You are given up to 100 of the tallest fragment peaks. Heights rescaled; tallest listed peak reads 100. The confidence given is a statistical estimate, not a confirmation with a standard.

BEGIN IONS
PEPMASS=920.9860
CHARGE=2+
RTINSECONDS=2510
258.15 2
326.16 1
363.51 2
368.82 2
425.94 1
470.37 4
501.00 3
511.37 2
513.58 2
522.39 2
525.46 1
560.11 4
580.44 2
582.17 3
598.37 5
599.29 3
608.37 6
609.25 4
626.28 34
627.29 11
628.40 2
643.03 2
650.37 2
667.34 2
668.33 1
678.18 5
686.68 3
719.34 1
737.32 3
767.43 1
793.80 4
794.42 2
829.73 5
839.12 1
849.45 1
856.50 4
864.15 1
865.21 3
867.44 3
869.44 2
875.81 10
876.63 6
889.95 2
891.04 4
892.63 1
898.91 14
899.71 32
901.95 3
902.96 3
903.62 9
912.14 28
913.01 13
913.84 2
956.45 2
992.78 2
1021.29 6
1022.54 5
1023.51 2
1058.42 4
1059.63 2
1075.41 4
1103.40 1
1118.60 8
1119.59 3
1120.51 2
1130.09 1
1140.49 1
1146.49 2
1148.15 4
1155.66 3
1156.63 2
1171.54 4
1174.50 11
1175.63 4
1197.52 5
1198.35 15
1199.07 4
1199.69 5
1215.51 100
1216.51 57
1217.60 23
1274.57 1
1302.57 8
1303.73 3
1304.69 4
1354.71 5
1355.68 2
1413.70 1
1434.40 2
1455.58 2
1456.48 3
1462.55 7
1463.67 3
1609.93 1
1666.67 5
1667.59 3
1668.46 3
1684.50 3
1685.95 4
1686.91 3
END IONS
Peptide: [+42.0106]-AAALTRPPPGTVQC[+57.0215]FGR (prob. 90%)
Modified residues: acetylation on the N-terminus and carbamidomethylation on C14 | Theoretical neutral mass: 1839.9414 Da | Precursor error: +8.7 ppm | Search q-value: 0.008 | Measured neutral mass: 1839.957 Da
Fragment matches:
a6	598.37
b6	626.28
b6 isotope	627.29
p-H2O^2+	912.14
b10-H2O	956.45
y9	1021.29
b11-NH3	1058.42
b11	1075.41
y10	1118.60
y10 isotope	1119.59
a12	1146.49
b12	1174.50
b12 isotope	1175.63
y11-H2O	1197.52
y11-NH3	1198.35
y11	1215.51
y11 isotope	1216.51
b13	1302.57
b13 isotope	1303.73
y13-NH3	1455.58
b14	1462.55
b14 isotope	1463.67
b16	1666.67
b16 isotope	1667.59

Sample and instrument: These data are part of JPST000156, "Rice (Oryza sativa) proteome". The sample originates from Oryza sativa. The sample: material: undifferentiated cultured cells; extract: tryptic digest; fraction: SCX flow-through. Proteolysis: trypsin. For these measurements the instrument was LTQ Orbitrap and fragmentation was done by CID. Fragment tolerance: 0.5 m/z.